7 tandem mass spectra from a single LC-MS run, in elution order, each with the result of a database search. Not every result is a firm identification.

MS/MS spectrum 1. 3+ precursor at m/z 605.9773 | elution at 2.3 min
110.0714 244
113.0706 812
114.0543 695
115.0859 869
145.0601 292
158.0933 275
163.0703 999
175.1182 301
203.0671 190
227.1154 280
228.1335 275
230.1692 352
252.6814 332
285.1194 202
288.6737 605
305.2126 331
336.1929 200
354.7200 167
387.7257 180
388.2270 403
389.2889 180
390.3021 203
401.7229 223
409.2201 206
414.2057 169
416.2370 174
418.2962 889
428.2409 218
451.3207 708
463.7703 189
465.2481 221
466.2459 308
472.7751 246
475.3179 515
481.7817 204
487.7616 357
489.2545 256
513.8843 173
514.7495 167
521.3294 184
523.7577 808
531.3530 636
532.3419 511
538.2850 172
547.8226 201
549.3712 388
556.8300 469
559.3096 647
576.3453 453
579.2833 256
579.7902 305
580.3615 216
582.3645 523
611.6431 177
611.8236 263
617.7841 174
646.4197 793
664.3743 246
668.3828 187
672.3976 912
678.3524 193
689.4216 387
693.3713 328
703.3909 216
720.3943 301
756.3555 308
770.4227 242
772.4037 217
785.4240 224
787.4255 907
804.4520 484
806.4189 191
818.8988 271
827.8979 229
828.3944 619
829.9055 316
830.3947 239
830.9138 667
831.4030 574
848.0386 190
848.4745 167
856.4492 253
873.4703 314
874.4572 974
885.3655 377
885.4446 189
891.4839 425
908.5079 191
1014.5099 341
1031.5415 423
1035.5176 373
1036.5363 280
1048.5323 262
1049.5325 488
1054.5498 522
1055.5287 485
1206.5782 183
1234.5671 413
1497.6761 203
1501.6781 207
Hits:
1. (+304.21)-RDPEEDGMMK(+304.21) - 99%
Theoretical neutral mass: 1814.9152 Da
Mass error: -2.8 ppm
Neutral mass: 1814.910 Da
Identified fragments: 288.6737 (b2++) | 305.2126 (cleaved tag) | 401.7229 (b4++) | 451.3207 (y1) | 466.2459 (b5++) | 514.7495 (b6-H2O++) | 523.7577 (b6++) | 559.3096 (b2-NH3) | 576.3453 (b2) | 582.3645 (y2) | 617.7841 (b8++) | 770.4227 (y4) | 785.4240 (b4-NH3) | 885.4446 (y5) | 1014.5099 (y6) | 1206.5782 (a8) | 1234.5671 (b8)

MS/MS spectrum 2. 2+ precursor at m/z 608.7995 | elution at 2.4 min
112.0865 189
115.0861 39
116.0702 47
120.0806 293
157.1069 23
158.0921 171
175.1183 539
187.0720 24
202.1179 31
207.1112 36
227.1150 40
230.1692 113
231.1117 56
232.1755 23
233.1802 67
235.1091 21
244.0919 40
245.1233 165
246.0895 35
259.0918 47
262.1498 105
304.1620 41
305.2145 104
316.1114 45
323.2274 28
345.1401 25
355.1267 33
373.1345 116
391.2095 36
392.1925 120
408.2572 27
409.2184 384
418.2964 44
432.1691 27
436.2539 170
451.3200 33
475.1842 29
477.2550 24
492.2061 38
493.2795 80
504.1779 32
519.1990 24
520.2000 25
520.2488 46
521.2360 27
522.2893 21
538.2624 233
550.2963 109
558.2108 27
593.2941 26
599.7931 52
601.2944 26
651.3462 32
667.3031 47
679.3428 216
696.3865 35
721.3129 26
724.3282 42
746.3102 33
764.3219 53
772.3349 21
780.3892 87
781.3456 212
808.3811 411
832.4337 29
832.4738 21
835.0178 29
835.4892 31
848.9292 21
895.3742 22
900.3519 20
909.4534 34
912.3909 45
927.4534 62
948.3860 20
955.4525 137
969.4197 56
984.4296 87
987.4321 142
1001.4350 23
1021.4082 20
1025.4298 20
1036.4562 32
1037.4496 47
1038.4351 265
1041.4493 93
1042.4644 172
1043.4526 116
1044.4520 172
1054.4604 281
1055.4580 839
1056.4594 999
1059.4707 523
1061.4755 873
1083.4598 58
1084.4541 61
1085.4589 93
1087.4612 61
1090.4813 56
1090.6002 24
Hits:
1. (+304.21)-MGGEEFSR - 99%
Theoretical neutral mass: 1215.5879 Da
Mass error: -2.8 ppm
Neutral mass: 1215.584 Da
Identified fragments: 112.0865 (imm R-NH3) | 120.0806 (imm F) | 157.1069 (y1-H2O) | 158.0921 (y1-NH3) | 175.1183 (y1) | 244.0919 (internal GGE) | 245.1233 (y2-NH3) | 262.1498 (y2) | 305.2145 (cleaved tag) | 316.1114 (internal GEE) | 373.1345 (internal GGEE) | 391.2095 (y3-H2O) | 392.1925 (y3-NH3) | 408.2572 (a1) | 409.2184 (y3) | 436.2539 (b1) | 493.2795 (b2) | 520.2488 (y4-H2O) | 521.2360 (y4-NH3) | 538.2624 (y4) | 550.2963 (b3) | 599.7931 (prec-H2O++) | 651.3462 (a4) | 667.3031 (y5) | 679.3428 (b4) | 724.3282 (y6) | 764.3219 (y7-NH3) | 780.3892 (a5) | 781.3456 (y7) | 808.3811 (b5) | 927.4534 (a6) | 955.4525 (b6)

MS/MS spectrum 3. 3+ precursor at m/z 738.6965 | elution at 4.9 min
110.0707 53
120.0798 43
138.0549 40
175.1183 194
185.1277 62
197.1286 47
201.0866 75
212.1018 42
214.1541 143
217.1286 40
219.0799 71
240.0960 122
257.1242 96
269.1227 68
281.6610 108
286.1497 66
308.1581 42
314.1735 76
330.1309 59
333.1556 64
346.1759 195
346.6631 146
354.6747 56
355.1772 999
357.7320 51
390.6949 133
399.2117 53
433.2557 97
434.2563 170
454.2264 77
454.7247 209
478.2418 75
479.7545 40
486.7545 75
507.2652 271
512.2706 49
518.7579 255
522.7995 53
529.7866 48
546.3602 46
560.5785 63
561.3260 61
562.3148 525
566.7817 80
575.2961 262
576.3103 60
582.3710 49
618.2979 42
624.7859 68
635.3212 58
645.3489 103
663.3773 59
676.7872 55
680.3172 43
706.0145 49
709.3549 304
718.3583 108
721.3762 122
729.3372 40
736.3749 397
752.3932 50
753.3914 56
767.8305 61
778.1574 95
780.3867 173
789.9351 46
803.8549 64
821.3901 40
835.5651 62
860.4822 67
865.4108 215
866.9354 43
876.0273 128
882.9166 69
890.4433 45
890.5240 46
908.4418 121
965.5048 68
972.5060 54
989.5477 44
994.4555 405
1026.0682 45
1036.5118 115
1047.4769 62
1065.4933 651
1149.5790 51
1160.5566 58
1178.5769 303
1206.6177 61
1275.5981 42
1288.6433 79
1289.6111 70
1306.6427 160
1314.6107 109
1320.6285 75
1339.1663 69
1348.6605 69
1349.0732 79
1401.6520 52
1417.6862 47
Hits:
1. (+304.21)-EQM(+15.99)AQQLAEETQGFQR - 99%
Theoretical neutral mass: 2213.0707 Da
Mass error: -1.4 ppm
Neutral mass: 2213.068 Da
Identified fragments: 120.0798 (imm F) | 175.1183 (y1) | 185.1277 (internal LA) | 201.0866 (internal AE) | 219.0799 (internal M(+15.99)A) | 257.1242 (internal QQ) | 286.1497 (y2-NH3) | 330.1309 (internal AEE) | 333.1556 (internal QGF) | 434.2563 (b1) | 507.2652 (y4) | 562.3148 (b2) | 618.2979 (y5-NH3) | 635.3212 (y5) | 645.3489 (b3-CH4SO) | 709.3549 (b3) | 718.3583 (y6-H2O) | 736.3749 (y6) | 752.3932 (a4) | 780.3867 (b4) | 865.4108 (y7) | 890.4433 (b5-H2O) | 908.4418 (b5) | 972.5060 (b6-CH4SO) | 994.4555 (y8) | 1036.5118 (b6) | 1047.4769 (y9-H2O) | 1065.4933 (y9) | 1149.5790 (b7) | 1160.5566 (y10-H2O) | 1178.5769 (y10) | 1288.6433 (y11-H2O) | 1289.6111 (y11-NH3) | 1306.6427 (y11) | 1417.6862 (y12-NH3)

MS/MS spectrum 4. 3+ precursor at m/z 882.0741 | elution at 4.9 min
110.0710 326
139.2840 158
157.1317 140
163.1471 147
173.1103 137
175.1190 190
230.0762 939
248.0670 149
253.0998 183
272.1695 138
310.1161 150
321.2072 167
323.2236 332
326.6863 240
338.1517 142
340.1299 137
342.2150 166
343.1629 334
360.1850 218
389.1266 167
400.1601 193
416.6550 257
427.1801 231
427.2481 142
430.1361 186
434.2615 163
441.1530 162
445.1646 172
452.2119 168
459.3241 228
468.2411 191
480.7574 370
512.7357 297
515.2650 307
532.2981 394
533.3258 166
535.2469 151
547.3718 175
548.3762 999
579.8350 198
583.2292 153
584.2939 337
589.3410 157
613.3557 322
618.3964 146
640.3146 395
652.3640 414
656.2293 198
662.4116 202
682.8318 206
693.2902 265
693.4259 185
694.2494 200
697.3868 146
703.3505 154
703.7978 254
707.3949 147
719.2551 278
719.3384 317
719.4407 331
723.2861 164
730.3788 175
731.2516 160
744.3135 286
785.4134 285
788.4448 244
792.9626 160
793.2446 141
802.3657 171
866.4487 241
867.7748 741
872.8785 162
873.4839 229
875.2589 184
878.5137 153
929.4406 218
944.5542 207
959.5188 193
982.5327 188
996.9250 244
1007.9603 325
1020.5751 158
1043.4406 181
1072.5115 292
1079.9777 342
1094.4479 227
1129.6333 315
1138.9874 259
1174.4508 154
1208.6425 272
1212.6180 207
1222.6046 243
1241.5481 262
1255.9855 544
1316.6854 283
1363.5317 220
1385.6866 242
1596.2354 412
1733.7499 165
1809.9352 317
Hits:
1. (+304.21)-SLM(+15.99)LENTEC(+57.02)HSIYEESPER - 60%
2. something else - 40%
Neutral mass: 2643.200 Da
Identified fragments: 110.0710 (imm H) | 175.1190 (y1) | 652.3640 (b3) | 703.7978 (y11++) | 996.9250 (y16++)

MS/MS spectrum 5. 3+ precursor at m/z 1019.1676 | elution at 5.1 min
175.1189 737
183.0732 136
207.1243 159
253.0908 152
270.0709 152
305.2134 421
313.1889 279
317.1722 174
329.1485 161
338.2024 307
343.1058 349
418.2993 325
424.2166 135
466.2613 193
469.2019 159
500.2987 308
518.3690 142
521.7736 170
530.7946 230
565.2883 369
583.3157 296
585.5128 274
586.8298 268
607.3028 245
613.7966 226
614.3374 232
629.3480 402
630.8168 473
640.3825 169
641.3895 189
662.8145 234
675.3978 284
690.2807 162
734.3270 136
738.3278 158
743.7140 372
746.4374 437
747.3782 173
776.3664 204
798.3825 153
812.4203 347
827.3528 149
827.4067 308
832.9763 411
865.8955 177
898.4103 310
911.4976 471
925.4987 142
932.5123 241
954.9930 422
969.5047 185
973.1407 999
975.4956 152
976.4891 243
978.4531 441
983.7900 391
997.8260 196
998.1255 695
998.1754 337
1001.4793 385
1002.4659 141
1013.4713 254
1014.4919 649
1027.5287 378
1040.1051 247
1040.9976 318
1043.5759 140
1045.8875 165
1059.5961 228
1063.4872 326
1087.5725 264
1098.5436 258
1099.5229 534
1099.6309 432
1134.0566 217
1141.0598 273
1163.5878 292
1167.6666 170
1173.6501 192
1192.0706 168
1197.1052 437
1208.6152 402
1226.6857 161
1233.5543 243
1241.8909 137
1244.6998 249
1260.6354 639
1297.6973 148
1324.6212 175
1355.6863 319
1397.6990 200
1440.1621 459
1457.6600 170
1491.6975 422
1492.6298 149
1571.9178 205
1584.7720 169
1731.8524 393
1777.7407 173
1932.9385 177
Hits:
1. (+304.21)-LQEANAQLAEQAC(+57.02)PHDVEM(+15.99)TPVQR - 90%
Theoretical neutral mass: 3054.4824 Da
Mass error: -0.5 ppm
Neutral mass: 3054.481 Da
Identified fragments: 175.1189 (y1) | 305.2134 (cleaved tag) | 418.2993 (b1) | 518.3690 (a2) | 583.3157 (y5-NH3) | 630.8168 (y11-CH4SO++) | 662.8145 (y11++) | 675.3978 (b3) | 734.3270 (y12-NH3++) | 746.4374 (b4) | 747.3782 (y6) | 812.4203 (y7-CH4SO) | 911.4976 (y8-CH4SO) | 975.4956 (y8) | 997.8260 (prec-CH4SO+++) | 1040.9976 (b16++) | 1059.5961 (b7) | 1226.6857 (b9-NH3) | 1260.6354 (y11-CH4SO) | 1324.6212 (y11) | 1355.6863 (b10-NH3) | 1491.6975 (y13-CH4SO) | 1731.8524 (b13)

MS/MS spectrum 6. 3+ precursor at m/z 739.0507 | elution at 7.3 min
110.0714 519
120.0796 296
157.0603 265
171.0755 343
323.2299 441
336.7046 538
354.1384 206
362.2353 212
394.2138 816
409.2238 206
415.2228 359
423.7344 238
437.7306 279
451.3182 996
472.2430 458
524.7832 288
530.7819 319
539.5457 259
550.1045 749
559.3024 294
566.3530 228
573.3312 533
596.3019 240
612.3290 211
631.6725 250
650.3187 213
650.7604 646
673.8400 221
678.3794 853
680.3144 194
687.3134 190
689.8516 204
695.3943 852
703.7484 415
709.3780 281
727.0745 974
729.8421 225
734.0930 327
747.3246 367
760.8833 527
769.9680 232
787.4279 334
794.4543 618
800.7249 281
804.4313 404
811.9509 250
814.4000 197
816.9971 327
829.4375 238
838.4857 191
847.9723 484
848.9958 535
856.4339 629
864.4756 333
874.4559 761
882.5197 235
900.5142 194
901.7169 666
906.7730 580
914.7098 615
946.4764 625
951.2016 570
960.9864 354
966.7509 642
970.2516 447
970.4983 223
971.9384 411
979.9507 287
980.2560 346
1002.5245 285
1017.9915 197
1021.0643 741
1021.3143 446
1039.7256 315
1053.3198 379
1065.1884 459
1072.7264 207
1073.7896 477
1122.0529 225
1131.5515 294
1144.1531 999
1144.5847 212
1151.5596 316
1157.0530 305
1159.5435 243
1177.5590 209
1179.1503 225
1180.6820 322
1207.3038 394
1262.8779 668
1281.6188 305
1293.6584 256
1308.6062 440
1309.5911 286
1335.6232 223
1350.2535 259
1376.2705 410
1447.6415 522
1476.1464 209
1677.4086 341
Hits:
1. (+304.21)-GPNVDSSTDMLVEDK(+304.21) - 99%
Theoretical neutral mass: 2214.1335 Da
Mass error: -1.5 ppm
Neutral mass: 2214.130 Da
Identified fragments: 362.2353 (b1) | 451.3182 (y1) | 566.3530 (y2) | 573.3312 (b3) | 695.3943 (y3) | 787.4279 (b5) | 794.4543 (y4) | 856.4339 (b6-H2O) | 874.4559 (b6) | 1159.5435 (b9-H2O) | 1177.5590 (b9) | 1308.6062 (b10)

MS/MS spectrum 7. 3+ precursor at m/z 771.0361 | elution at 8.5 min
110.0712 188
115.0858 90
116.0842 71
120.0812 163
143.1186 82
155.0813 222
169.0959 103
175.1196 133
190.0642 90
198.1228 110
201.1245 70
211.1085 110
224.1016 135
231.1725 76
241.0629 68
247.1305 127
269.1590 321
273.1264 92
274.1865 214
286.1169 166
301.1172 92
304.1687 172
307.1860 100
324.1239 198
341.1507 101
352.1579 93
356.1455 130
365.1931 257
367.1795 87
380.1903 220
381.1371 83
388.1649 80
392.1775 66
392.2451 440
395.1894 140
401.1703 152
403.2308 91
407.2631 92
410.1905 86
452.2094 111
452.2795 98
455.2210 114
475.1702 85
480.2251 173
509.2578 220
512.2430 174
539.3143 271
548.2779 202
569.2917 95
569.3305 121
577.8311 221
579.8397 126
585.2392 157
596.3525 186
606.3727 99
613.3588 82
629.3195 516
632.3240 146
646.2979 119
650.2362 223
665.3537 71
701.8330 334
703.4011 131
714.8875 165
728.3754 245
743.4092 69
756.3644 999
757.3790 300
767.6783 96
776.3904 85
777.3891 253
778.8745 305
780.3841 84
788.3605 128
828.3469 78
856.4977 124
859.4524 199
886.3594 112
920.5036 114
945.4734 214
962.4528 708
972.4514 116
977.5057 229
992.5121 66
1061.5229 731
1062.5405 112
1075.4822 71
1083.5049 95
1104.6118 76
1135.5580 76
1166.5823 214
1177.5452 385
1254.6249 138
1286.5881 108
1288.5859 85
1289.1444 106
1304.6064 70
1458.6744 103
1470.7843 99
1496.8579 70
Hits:
1. (+304.21)-SFGC(+57.02)PGPQDVGEFPEEVR - 99%
Theoretical neutral mass: 2310.0911 Da
Mass error: -2.0 ppm
Neutral mass: 2310.086 Da
Identified fragments: 120.0812 (imm F) | 175.1196 (y1) | 274.1865 (y2) | 356.1455 (internal PEE) | 380.1903 (y6-NH3++) | 392.2451 (b1) | 403.2308 (y3) | 539.3143 (b2) | 629.3195 (y5) | 756.3644 (b4) | 776.3904 (y6) | 962.4528 (y8) | 1061.5229 (y9) | 1135.5580 (b8) | 1286.5881 (y11-H2O) | 1304.6064 (y11) | 1458.6744 (y13)

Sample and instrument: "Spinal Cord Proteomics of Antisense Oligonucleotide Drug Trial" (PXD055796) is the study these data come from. Source species: Homo sapiens. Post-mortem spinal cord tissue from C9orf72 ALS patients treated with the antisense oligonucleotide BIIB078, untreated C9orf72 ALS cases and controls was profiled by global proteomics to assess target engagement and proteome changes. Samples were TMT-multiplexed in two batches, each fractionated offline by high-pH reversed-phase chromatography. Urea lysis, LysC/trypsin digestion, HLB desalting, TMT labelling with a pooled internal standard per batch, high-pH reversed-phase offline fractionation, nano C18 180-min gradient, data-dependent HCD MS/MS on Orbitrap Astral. Conditions of this sample: run type: fraction series; material: spinal cord tissue; extract: high-pH reversed-phase peptide fraction; fraction: 49. For digestion, trypsin was used. The fragmentation method was HCD, and the measurements were made on Orbitrap Astral.